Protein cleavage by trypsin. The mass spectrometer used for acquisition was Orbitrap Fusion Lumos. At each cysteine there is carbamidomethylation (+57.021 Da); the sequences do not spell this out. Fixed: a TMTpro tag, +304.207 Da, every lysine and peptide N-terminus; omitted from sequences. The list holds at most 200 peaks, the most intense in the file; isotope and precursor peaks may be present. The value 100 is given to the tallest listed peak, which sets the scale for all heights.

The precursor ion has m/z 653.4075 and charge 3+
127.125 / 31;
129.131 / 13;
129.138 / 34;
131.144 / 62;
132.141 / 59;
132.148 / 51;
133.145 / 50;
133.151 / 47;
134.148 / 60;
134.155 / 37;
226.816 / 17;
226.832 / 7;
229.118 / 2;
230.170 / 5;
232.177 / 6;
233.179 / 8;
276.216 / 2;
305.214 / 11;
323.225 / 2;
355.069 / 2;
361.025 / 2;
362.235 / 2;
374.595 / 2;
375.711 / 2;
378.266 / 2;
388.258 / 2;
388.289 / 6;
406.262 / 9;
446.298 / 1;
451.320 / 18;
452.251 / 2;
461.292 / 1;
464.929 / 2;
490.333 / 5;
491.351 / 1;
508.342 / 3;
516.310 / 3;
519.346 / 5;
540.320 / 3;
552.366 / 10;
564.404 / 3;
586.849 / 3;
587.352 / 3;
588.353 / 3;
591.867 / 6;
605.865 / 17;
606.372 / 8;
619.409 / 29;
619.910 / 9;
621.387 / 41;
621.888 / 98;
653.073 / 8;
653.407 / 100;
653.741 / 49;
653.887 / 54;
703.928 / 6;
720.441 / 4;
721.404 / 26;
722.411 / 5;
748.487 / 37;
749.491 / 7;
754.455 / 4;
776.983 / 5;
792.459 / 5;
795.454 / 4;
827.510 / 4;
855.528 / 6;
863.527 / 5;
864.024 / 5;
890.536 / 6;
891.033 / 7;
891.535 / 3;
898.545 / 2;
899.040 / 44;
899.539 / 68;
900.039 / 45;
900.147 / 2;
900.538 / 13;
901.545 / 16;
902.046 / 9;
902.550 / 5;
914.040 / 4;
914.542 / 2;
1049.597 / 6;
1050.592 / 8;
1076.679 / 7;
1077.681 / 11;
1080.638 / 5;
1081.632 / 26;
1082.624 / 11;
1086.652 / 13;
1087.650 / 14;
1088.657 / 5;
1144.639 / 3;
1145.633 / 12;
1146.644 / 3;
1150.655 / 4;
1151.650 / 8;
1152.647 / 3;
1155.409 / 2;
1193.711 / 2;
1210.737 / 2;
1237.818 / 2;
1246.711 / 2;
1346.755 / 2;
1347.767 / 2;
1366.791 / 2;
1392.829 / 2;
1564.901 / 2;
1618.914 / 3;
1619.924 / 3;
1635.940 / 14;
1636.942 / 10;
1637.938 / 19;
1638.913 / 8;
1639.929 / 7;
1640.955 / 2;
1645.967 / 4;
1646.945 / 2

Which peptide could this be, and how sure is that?
TLSN(+0.98)GKPVTK
Match probability: 0.98

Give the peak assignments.
127.125: tag reporter, 129.131: tag reporter, 129.138: tag reporter, 131.144: tag reporter, 132.141: tag reporter, 132.148: tag reporter, 133.145: tag reporter, 133.151: tag reporter, 134.148: tag reporter, 134.155: tag reporter, 305.214: intact tag, 378.266: a1, 406.262: b1, 451.320: y1, 491.351: a2, 519.346: b2, 552.366: y2, 605.865: b6^2+, 606.372: b6^2+ M+1, 619.409: y6^2+, 619.910: y6^2+ M+1, 653.407: parent^3+, 653.741: parent^3+ M+1, 703.928: b8^2+, 720.441: y8^2+, 721.404: b4, 722.411: b4 M+1, 748.487: y4, 749.491: y4 M+1, 754.455: b9^2+, 776.983: y9^2+, 1193.711: b6-17, 1210.737: b6, 1237.818: y6

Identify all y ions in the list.
y1, y2, y4, y6, y8 and y9.